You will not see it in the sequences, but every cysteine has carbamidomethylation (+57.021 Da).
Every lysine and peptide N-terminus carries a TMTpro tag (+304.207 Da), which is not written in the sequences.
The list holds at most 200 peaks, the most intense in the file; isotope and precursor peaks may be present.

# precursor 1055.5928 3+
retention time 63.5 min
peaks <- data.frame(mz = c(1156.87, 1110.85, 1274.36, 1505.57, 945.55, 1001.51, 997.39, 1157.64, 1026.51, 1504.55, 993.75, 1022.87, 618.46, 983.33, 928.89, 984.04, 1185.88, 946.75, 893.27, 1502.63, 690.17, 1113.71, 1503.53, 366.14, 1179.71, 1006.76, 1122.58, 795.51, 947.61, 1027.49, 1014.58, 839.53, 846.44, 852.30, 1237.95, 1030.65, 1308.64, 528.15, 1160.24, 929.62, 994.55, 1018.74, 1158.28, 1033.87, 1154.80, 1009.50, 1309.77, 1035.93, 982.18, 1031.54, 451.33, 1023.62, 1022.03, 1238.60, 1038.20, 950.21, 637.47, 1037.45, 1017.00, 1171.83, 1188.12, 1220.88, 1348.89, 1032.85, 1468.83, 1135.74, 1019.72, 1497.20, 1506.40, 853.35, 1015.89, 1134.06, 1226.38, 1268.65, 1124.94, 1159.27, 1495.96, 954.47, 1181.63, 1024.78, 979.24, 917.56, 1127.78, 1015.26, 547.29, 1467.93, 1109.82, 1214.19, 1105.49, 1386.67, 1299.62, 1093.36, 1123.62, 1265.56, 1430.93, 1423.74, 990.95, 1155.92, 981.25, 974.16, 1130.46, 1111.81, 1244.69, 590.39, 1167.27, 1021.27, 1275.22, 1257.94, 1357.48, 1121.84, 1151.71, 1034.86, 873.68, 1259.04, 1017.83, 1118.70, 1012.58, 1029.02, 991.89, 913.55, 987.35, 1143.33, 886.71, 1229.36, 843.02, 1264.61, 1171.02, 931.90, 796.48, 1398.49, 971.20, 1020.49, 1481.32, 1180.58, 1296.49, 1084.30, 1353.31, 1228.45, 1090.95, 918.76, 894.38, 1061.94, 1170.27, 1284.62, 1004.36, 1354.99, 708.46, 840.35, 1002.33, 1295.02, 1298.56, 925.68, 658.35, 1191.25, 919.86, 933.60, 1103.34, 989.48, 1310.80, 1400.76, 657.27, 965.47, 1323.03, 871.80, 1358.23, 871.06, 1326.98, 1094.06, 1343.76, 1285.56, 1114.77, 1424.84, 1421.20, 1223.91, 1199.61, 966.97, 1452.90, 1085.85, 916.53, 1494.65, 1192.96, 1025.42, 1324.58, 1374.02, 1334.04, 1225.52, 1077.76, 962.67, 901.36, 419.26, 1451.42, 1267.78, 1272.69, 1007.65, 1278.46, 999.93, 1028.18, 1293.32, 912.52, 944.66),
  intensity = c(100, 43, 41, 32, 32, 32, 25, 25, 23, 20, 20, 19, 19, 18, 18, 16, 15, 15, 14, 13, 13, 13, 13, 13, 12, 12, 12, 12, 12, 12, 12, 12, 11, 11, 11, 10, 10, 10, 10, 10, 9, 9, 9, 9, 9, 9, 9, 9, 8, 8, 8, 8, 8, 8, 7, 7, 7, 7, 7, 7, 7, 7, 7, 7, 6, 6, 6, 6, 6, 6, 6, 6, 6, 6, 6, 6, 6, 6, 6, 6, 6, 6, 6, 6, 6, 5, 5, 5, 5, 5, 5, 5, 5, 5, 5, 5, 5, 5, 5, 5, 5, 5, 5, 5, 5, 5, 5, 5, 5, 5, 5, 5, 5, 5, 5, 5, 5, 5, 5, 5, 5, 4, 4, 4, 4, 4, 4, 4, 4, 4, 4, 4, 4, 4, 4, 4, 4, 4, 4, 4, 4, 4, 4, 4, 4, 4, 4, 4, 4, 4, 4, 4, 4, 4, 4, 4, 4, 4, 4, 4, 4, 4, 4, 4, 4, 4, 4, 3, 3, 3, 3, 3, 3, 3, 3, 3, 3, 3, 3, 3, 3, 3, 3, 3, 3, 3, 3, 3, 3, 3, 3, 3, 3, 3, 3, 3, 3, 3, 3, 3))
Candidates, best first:
1. NQAPMVPAPVKDEGPMVSASVK: confident, 99%
Monoisotopic mass: 3163.7555 Da
Intensity explained: 22%
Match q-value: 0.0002
Taxon: Homo sapiens
Residues the ladder does not order: P4-M5, P7-A8, P9-K11, D12-E13, P15-V17, S18-A19, S20-V21
Annotation:
  451.33 y1
  637.47 y3
  795.51 y5
  1122.58 y8
  1179.71 y9
  1423.74 y11
  1026.51 y14++
  1110.85 y16++
  1160.24 y17++
  1274.36 y19++
  419.26 b1
  547.29 b2
  618.46 b3
  846.44 b5
  945.55 b6
  1113.71 b8
  993.75 b13++
  1185.88 b17++
  928.89 y12++ or b12++
  1308.64 y10 or b20++
  796.48 y5 isotope
  1114.77 b8 isotope
  1123.62 y8 isotope
  1180.58 y9 isotope
  1424.84 y11 isotope

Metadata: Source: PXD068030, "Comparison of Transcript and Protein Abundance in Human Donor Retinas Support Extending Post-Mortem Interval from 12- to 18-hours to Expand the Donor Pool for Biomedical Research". The sample comes from Homo sapiens. The sample: material: retina (macular punch inferior to fovea); mixed in multiplex: post-mortem interval 12 h and 18 h, 7 donors; fraction: high pH fraction 24% acetonitrile. Cleavage enzyme: trypsin. The peptide ions were fragmented by CID; the mass spectrometer was Orbitrap Eclipse. Expect fragment mass errors of up to 0.5 m/z.